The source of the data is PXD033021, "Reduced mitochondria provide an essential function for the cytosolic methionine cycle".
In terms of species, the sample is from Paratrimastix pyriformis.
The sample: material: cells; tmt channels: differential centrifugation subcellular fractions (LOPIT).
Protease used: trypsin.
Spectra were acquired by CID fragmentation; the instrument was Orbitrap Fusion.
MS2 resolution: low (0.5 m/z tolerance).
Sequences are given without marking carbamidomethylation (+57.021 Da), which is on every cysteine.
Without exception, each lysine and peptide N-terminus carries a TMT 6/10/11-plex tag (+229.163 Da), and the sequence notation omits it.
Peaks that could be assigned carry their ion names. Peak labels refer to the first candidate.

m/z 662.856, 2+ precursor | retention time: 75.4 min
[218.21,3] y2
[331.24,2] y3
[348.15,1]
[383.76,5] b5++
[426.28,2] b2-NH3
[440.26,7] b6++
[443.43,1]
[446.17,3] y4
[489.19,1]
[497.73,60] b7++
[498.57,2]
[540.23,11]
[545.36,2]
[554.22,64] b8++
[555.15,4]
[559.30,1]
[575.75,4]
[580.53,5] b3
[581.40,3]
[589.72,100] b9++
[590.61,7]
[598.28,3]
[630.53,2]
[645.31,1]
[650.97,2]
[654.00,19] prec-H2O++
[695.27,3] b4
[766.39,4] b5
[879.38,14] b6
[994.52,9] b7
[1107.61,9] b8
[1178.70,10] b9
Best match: VNHDAIDLAQ - 99%
Modified residues: only the fixed ones
Precursor neutral mass: 1323.697 Da
Residues the ladder does not order: V1-H3